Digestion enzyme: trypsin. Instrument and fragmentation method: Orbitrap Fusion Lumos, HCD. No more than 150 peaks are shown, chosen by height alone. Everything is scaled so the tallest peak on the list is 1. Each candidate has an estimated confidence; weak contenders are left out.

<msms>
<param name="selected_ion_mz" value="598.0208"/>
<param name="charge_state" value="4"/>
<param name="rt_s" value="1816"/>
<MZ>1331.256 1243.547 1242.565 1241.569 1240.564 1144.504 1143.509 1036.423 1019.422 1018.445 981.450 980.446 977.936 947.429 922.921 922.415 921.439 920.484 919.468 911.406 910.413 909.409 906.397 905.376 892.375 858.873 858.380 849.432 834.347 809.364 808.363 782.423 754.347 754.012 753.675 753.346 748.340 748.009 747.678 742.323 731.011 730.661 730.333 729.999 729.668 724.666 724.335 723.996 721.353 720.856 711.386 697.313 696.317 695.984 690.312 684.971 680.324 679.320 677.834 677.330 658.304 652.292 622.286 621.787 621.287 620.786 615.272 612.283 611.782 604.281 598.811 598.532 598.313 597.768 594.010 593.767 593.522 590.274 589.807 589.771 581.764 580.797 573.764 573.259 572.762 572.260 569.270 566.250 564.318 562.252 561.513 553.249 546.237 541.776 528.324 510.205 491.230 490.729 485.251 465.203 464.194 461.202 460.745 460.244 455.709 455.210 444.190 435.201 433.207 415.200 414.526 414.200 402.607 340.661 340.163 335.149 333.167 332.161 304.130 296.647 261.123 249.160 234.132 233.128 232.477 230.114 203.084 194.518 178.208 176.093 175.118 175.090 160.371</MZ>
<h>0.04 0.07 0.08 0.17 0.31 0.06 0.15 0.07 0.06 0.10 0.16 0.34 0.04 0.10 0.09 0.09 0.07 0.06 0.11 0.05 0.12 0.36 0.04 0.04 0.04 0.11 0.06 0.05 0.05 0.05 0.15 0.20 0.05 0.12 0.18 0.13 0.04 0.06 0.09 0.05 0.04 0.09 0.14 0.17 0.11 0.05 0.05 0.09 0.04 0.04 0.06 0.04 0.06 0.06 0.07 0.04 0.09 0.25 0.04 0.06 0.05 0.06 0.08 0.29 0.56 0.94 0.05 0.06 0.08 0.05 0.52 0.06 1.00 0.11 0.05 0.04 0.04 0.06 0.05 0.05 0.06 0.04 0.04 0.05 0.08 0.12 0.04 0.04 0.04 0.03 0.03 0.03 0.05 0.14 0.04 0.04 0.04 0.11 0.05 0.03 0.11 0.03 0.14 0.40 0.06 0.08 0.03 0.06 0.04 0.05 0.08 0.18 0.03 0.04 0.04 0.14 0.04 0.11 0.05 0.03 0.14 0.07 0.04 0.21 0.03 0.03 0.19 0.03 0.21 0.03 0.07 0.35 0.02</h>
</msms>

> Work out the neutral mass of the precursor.
Using (m/z − 1.00728) × 4, the mass is 2388.054 Da.

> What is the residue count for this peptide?
20 residues.

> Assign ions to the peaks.
175.118 -> y1; 335.149 -> y2; 464.194 -> y3; 296.647 -> y4^2; 679.320 -> y5; 340.163 -> y5^2; 808.363 -> y6; 909.409 -> y7; 455.210 -> y7^2; 980.446 -> y8; 490.729 -> y8^2; 1143.509 -> y9; 572.260 -> y9^2; 1240.564 -> y10; 620.786 -> y10^2; 414.200 -> y10^3; 677.330 -> y11^2; 720.856 -> y12^2; 858.380 -> y14^2; 922.415 -> y15^2; 615.272 -> y15^3; 695.984 -> y17^3; 729.668 -> y18^3; 753.346 -> y19^3; 203.084 -> b2; 304.130 -> b3; 546.237 -> b5; 1036.423 -> b9; 892.375 -> y7-17; 611.782 -> y10-18^2; 977.936 -> y16-17^2; 510.205 -> b9-17^2; 566.250 -> b10-18^2; 175.090 -> a2; 593.522 -> precursor-18^4; 593.767 -> precursor-17^4; 233.128 -> int PY-28; 261.123 -> int PY; 332.161 -> int PYA; 433.207 -> int PYAT; 562.252 -> int PYATE; 176.093 -> a2 13C; 234.132 -> int PY-28 13C; 333.167 -> int PYA 13C; 455.709 -> y7^2 13C; 491.230 -> y8^2 13C; 572.762 -> y9^2 13C; 573.259 -> y9^2 13C2; 573.764 -> y9^2 13C3; 612.283 -> y10-18^2 13C; 621.287 -> y10^2 13C; 621.787 -> y10^2 13C2; 622.286 -> y10^2 13C3; 677.834 -> y11^2 13C; 680.324 -> y5 13C; 696.317 -> y17^3 13C; 721.353 -> y12^2 13C; 729.999 -> y18^3 13C; 730.333 -> y18^3 13C2; 730.661 -> y18^3 13C3; 753.675 -> y19^3 13C; 754.012 -> y19^3 13C2; 754.347 -> y19^3 13C3; 809.364 -> y6 13C; 910.413 -> y7 13C; 922.921 -> y15^2 13C; 981.450 -> y8 13C; 1144.504 -> y9 13C; 1241.569 -> y10 13C; 1242.565 -> y10 13C2

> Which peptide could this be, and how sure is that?
MATNQKDC[+57.0215]SLPYATESKEC[+57.0215]R
ID confidence: secure, 99%
Lower-ranked matches: n/a

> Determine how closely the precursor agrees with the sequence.
Theoretical m/z = 598.0200, thus error = +1.4 ppm.